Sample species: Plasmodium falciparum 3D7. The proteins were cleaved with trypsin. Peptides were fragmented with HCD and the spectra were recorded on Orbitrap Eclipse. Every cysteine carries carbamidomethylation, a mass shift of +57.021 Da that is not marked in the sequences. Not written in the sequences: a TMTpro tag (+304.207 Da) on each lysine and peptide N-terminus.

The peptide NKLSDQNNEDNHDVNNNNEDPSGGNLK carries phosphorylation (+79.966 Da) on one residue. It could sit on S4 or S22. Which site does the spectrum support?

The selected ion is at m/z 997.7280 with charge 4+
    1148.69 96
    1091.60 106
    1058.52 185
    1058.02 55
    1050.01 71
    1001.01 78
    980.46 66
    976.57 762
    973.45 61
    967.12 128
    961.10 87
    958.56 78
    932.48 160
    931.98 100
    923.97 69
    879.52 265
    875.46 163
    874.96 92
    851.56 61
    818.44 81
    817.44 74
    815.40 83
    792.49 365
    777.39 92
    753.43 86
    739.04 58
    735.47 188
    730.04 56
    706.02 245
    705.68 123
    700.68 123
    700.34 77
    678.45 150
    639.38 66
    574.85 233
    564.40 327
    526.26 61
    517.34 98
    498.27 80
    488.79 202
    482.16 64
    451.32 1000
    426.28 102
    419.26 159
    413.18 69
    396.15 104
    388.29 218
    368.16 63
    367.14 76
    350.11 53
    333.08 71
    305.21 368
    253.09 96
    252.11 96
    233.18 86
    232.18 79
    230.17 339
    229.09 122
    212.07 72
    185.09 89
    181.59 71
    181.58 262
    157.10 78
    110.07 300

S4 is the modified position, so the peptide reads NKLS[Phospho]DQNNEDNHDVNNNNEDPSGGNLK. Ion evidence (y7^2 at 488.79, y6 at 879.52 and y7 at 976.57) fits S4, not S22.

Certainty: confident
Assignments:
110.07 imm. H
157.10 int. PS-CO
185.09 int. PS
229.09 int. NN
252.11 int. NH
253.09 int. HD
305.21 intact tag
367.14 int. DNH
413.18 int. PSGGN
419.26 b1
426.28 b2^2
451.32 y1
482.16 int. DNHD
488.79 y7^2
517.34 b4-H3PO4^2
526.26 int. PSGGNL
564.40 y2
574.85 b5-H3PO4^2
678.45 y3
735.47 y4
792.49 y5
817.44 b9-H3PO4^2
851.56 b2
874.96 b10-H3PO4^2
875.46 b10-H3PO4^2 13C
879.52 y6
931.98 b11-H3PO4^2
932.48 b11-H3PO4^2 13C
958.56 y7-H2O
976.57 y7
1058.02 b13-H3PO4^2
1091.60 y8
1148.69 b5-H3PO4